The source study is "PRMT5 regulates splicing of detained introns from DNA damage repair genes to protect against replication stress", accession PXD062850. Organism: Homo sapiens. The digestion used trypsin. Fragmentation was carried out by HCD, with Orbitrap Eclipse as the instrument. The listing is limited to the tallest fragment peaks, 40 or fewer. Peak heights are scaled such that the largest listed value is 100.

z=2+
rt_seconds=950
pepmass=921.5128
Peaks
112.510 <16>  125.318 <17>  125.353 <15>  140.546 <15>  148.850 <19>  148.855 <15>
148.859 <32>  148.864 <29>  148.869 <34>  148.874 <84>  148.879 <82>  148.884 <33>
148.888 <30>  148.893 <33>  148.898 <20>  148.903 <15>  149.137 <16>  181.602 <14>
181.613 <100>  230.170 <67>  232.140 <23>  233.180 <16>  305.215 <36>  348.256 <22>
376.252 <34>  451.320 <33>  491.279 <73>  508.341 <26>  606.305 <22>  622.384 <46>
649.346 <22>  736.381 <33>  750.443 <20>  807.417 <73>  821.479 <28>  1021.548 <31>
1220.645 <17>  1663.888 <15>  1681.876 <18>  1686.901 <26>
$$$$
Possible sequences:
* (tmtpro)-AN(deam)GTSALTAQNGK(tmtpro)	secure, 99%
Mods: a TMTpro tag on the N-terminus, deamidation on N2 and a TMTpro tag on K13; Matched intensity: 38%; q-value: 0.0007; Measured neutral mass: 1841.011 Da
Marked peaks:
305.215 tag ion
348.256 a1
376.252 b1
451.320 y1
491.279 b2
508.341 y2
622.384 y3
649.346 b4
736.381 b5
750.443 y4
807.417 b6
821.479 y5
1021.548 b8
1220.645 b10